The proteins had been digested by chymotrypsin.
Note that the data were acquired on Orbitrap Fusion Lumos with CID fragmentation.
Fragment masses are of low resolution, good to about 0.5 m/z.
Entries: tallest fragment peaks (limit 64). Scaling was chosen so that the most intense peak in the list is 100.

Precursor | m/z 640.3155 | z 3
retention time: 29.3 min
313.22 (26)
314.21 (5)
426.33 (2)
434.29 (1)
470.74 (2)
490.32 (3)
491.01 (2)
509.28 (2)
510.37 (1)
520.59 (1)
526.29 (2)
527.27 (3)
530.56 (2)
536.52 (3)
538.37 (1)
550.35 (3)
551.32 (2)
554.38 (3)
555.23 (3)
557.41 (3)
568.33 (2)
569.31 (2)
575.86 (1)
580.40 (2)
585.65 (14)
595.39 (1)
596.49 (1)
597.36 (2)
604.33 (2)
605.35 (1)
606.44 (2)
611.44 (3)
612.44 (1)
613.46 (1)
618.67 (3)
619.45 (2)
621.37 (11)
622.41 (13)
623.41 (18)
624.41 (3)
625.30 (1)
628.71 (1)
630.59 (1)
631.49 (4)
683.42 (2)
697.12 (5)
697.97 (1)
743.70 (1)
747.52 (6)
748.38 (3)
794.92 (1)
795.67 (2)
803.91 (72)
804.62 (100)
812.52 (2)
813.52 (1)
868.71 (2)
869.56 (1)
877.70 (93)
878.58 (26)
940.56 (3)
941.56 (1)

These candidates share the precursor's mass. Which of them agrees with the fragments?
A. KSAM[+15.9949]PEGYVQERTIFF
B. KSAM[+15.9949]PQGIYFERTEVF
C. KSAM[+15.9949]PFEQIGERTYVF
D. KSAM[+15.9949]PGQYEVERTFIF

A
Matching the b and y ions to the spectrum gives 18 for A, 4 for B, 4 for C and 12 for D.

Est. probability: 99%
Fragment assignments: y2 at 313.22; y4 at 527.27; y6 at 812.52; y7 at 940.56; b9 2+ at 490.32; b10 2+ at 554.38; b12 2+ at 697.12; b13 2+ at 747.52; b14 2+ at 803.91; b15 2+ at 877.70; b15 3+ at 585.65; y4-H2O at 509.28; y10-H2O 2+ at 621.37; y6 13C at 813.52; y7 13C at 941.56